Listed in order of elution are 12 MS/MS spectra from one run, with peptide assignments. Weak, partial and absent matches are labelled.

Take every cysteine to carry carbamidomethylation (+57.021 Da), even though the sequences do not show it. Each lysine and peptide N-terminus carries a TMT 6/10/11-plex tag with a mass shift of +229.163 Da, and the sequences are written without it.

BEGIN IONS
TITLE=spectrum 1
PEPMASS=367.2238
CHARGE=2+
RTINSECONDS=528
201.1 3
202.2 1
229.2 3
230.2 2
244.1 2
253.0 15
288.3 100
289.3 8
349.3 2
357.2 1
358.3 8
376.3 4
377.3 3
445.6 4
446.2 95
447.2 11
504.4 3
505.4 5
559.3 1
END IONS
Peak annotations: -
ID: unassigned

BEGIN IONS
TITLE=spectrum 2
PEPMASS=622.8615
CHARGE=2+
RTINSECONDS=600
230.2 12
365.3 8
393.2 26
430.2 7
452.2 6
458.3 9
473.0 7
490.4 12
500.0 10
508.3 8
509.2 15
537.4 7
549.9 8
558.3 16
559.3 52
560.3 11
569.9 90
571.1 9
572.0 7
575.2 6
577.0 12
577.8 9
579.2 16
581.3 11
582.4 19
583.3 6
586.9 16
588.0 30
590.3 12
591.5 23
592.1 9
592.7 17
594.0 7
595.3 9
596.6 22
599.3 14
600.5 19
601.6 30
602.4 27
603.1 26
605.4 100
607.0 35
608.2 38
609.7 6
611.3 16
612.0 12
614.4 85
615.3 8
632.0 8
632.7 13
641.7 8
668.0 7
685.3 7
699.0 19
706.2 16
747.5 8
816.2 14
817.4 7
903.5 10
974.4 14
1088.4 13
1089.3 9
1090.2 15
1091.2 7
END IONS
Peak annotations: -
ID: no confident match

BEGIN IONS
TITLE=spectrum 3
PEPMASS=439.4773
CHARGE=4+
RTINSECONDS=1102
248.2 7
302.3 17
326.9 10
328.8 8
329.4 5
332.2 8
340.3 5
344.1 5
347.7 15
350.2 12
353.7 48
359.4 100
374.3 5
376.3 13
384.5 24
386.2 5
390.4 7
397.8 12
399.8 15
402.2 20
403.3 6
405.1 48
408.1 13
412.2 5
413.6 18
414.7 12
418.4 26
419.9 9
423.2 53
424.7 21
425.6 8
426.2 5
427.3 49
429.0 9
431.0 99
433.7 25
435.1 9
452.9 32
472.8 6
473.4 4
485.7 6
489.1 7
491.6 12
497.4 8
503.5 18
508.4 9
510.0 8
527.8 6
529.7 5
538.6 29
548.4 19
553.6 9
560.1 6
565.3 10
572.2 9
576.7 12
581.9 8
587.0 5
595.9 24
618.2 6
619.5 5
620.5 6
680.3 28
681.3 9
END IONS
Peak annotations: -
ID: no confident match

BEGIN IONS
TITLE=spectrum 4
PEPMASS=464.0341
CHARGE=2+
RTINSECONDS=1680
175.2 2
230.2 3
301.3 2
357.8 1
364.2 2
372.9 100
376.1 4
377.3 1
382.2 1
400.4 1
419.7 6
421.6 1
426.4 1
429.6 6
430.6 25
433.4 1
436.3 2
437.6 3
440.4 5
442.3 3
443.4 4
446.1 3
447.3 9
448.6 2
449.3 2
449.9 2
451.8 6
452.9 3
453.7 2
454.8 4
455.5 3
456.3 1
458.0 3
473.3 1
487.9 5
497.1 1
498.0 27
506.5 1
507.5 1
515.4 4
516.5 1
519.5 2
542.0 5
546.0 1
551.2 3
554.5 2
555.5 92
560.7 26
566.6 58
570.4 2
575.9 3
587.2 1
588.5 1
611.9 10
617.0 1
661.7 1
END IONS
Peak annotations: -
ID: no reliable match

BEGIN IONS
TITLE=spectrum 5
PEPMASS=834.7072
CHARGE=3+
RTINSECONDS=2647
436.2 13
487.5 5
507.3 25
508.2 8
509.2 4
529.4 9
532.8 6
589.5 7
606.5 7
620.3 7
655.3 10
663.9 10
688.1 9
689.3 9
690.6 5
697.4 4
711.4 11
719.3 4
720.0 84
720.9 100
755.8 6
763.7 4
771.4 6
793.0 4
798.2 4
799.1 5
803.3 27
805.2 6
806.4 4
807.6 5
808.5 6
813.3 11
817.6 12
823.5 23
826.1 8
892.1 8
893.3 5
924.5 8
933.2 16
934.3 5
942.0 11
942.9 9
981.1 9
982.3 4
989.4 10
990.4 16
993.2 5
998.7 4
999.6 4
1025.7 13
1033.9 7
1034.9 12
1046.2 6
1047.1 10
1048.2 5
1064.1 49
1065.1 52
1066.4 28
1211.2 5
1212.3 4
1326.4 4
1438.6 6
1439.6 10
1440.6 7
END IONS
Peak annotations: -
ID: no reliable match

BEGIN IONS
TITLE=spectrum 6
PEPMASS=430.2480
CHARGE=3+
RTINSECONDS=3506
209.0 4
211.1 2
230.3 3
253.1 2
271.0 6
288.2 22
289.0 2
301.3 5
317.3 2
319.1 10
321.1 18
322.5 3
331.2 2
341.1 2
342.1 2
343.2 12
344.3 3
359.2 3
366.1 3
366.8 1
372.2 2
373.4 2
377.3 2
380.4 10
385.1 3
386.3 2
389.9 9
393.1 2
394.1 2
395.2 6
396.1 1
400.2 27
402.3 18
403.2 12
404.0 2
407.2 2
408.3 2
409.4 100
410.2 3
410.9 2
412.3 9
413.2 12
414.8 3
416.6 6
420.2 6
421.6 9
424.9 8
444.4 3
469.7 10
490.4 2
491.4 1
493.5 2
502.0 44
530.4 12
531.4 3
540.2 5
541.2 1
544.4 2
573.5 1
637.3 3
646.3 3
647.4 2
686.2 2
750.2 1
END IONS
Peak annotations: -
ID: not identified

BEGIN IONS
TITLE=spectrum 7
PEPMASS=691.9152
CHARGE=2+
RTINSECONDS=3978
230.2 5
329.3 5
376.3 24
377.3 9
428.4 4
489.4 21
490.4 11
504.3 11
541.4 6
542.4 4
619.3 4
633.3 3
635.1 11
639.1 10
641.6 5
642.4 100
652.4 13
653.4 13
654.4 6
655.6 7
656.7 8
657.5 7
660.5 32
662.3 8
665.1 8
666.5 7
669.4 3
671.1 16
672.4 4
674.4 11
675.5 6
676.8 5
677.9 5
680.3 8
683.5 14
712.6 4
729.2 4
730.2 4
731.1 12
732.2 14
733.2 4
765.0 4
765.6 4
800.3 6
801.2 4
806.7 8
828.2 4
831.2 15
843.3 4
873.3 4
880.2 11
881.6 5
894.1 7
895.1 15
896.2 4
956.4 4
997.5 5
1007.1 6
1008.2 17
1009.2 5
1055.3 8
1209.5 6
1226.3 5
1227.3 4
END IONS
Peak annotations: -
ID: unknown

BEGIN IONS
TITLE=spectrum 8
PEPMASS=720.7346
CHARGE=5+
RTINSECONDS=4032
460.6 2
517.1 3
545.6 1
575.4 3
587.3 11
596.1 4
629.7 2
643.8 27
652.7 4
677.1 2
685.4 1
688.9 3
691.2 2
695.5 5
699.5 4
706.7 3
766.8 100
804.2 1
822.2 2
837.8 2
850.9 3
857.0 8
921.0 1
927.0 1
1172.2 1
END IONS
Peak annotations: -
ID: unknown

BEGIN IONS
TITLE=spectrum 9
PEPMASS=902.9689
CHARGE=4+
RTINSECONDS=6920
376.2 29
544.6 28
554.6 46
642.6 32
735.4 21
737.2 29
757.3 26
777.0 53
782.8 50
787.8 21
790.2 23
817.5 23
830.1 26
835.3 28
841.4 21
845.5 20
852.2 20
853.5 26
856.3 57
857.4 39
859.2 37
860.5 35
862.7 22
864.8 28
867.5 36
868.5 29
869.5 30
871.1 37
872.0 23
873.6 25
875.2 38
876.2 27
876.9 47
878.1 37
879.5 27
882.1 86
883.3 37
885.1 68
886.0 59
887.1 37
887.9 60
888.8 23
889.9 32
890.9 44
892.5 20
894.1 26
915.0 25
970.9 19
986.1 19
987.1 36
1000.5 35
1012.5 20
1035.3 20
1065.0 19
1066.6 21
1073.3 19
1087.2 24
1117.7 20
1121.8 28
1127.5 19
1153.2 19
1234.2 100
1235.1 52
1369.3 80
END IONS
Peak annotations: -
ID: not identified

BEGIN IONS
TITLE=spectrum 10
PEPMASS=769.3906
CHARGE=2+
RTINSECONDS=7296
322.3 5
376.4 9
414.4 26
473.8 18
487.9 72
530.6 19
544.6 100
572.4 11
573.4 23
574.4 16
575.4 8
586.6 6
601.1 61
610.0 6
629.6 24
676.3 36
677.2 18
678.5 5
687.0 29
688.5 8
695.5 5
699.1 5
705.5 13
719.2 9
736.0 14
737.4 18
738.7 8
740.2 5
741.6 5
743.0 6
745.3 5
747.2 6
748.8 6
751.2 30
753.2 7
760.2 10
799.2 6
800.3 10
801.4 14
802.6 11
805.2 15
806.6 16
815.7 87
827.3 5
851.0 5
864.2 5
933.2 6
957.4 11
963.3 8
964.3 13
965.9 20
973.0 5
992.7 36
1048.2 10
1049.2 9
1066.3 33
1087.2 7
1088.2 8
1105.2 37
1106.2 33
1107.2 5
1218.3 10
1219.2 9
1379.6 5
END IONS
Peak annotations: -
ID: no confident match

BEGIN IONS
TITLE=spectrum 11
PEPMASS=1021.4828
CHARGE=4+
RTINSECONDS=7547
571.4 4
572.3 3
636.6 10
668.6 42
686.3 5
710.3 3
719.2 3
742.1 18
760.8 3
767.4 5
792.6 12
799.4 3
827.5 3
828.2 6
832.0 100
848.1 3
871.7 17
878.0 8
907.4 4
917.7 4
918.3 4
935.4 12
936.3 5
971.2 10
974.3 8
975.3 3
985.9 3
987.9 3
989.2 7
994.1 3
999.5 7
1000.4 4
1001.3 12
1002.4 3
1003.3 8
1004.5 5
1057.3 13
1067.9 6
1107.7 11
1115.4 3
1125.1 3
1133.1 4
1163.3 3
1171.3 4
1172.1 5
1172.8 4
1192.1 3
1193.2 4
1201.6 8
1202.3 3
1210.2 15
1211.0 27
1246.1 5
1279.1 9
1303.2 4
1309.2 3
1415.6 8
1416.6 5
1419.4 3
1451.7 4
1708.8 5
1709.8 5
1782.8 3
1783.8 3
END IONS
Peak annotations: -
ID: unknown

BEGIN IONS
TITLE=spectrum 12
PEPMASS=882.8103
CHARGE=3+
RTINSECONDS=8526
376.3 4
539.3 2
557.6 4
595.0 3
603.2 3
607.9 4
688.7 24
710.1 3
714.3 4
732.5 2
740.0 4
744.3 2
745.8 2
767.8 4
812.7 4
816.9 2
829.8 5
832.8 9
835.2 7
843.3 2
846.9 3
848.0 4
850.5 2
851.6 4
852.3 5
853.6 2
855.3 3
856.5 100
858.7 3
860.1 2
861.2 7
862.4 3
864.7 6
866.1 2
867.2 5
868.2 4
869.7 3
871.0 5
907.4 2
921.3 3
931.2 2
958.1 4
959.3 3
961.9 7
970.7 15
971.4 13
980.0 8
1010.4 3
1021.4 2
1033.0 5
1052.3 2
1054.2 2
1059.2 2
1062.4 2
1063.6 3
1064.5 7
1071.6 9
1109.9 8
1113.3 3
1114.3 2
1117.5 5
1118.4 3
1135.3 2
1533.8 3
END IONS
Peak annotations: -
ID: no reliable match

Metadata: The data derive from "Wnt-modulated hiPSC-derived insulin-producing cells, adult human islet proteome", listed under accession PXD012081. The sample originates from Homo sapiens. The proteins had been digested by trypsin. MS instrument: Orbitrap Fusion | fragmentation: CID. Low-resolution MS/MS; allow 0.5 m/z on fragment masses.